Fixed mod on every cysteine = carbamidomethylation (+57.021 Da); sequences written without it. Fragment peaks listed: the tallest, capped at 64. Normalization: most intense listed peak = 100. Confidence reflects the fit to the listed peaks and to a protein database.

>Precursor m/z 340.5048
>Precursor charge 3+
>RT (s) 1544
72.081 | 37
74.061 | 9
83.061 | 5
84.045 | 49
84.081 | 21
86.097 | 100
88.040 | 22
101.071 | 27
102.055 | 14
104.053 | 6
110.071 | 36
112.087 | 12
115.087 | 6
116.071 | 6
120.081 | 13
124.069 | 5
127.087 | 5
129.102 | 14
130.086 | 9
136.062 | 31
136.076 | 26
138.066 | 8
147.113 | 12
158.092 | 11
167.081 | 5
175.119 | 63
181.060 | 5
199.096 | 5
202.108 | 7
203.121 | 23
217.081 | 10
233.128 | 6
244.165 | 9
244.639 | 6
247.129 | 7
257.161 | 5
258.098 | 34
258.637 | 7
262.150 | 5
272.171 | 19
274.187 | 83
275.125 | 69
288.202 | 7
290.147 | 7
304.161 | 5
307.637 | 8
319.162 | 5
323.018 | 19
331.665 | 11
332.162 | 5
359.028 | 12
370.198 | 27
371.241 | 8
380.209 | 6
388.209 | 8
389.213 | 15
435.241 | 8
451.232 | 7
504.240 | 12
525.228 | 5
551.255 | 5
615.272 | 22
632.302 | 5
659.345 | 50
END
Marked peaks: 86.097 immonium L/I, 274.187 y2, 275.125 b2, 175.119 y1, 84.045 immonium Q-NH3, 72.081 immonium V, 110.071 immonium H, 101.071 immonium Q, 370.198 b3-H2O, 88.040 immonium D, 615.272 y5-NH3, 389.213 y3, 112.087 immonium R-NH3, 504.240 y4, 158.092 y1-NH3, 388.209 b3, 307.637 b5-NH3++, 138.066 b2++, 258.637 b4++, 247.129 a2, 257.161 y2-NH3, 632.302 y5
Best match: HHLQDDVR
Posterior probability: 99%
Molecular formula: C42H66N16O14; Calculated mass: 1018.4944 Da; Explained intensity: 57%; Bonds covered: 6 of 7; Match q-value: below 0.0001; Observed mass: 1018.493 Da

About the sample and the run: The analysed material came from Mus musculus. The sample: genotype: wild type. The sample was digested using trypsin. Instrument used: Q Exactive Plus. Fragmentation used: HCD.